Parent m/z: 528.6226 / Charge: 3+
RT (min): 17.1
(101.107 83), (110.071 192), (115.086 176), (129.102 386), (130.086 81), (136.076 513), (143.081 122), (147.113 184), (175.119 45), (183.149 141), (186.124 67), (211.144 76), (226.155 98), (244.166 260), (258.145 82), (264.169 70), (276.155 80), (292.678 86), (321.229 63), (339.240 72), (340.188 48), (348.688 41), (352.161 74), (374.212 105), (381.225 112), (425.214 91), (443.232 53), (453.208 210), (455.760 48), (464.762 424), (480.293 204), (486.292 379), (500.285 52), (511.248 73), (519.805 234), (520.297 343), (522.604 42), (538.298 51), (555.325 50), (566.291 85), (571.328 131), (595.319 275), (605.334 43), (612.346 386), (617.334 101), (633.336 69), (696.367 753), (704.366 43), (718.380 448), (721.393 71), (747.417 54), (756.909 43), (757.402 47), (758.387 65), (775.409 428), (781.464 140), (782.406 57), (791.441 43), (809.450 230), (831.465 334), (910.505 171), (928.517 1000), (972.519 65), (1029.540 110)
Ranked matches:
1) AAGKNIGYLTDVHPK - high, 99%
Modified residues: none; Monoisotopic mass: 1582.8467 Da; Share of listed intensity explained: 52%; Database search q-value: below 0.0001; Organism: Akkermansia muciniphila; Neutral mass: 1582.846 Da
Peak assignments: 101.11 -> K immonium | 110.07 -> H immonium | 115.09 -> a2 | 129.10 -> y1-H2O | 130.09 -> y1-NH3 | 136.08 -> Y immonium | 143.08 -> b2 | 147.11 -> y1 | 186.12 -> int. GK | 226.16 -> y2-H2O | 244.17 -> y2 | 348.69 -> y6²⁺ | 352.16 -> int. DVH | 381.23 -> y3 | 425.21 -> b5-NH3 | 453.21 -> int. TDVH | 480.29 -> y4 | 538.30 -> b6-NH3 | 555.33 -> b6 | 595.32 -> y5 | 612.35 -> b7 | 696.37 -> y6 | 721.39 -> y13²⁺ | 747.42 -> a8 | 756.91 -> y14²⁺ | 757.40 -> b8-H2O | 758.39 -> b8-NH3 | 775.41 -> b8 | 791.44 -> y7-H2O | 809.45 -> y7 | 972.52 -> y8 | 1029.54 -> y9

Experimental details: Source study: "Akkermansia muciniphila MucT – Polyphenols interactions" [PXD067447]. Species sampled: Akkermansia muciniphila ATCC BAA-835. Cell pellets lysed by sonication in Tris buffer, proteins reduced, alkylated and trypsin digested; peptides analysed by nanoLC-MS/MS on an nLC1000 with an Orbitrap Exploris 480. The peptides come from proteins digested with trypsin. For these measurements the instrument was Orbitrap Exploris 480 and fragmentation was done by HCD.